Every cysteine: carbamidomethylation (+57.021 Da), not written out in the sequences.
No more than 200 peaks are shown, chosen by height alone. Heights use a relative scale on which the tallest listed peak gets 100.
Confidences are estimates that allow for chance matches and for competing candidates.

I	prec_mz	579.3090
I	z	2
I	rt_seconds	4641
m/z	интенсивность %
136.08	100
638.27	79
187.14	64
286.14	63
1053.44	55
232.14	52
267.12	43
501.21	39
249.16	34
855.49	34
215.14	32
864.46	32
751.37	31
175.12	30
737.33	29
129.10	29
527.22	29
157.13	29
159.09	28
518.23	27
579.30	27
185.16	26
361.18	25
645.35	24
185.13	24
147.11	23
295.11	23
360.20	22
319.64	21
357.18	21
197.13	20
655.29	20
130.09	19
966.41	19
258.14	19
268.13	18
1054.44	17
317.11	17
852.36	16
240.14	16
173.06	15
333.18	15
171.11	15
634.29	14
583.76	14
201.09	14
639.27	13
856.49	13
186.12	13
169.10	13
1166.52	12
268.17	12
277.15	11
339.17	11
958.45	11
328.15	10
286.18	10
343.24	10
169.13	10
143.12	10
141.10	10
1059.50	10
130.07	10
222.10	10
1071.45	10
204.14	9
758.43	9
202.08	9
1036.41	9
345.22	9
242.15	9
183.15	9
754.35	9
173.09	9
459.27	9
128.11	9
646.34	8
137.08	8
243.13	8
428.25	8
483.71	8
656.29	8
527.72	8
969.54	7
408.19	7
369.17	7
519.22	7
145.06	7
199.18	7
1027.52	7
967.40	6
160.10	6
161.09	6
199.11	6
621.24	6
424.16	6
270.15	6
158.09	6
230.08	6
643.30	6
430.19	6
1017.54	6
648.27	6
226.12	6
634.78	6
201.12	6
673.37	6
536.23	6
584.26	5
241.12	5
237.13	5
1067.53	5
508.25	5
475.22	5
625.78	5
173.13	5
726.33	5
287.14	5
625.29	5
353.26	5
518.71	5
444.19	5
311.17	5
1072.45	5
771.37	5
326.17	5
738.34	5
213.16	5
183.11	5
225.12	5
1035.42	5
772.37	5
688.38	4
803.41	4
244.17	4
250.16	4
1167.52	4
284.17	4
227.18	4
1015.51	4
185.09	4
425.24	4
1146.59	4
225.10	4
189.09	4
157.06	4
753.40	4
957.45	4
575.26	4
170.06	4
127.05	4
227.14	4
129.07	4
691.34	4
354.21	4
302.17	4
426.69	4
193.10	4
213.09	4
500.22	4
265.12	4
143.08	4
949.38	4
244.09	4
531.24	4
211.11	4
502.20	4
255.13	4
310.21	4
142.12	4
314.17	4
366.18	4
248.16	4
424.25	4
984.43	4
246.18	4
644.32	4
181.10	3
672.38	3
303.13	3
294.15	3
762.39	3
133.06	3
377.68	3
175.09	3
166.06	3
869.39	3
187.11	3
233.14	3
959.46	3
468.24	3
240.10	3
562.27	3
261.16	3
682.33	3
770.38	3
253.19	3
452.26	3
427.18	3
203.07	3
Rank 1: TSNPLWNAVR
Posterior probability: 90%
Calculated mass: 1156.5989 Da | Precursor mass error: +3.9 ppm | Share of listed intensity explained: 9%
Labelled peaks:
855.49	y7
175.12	y1
159.09	W immonium
645.35	y5
856.49	y7 13C
758.43	y6
345.22	y3
459.27	y4
428.25	y7^2
969.54	y8
160.10	W immonium 13C
161.09	a2
158.09	y1-NH3
189.09	b2
303.13	b3
682.33	b6-NH3

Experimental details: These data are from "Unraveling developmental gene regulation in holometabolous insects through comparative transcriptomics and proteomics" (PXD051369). The sample was taken from Bombyx mori. Enzymatic digestion was performed using trypsin. Measured on Orbitrap Exploris 480 (HCD).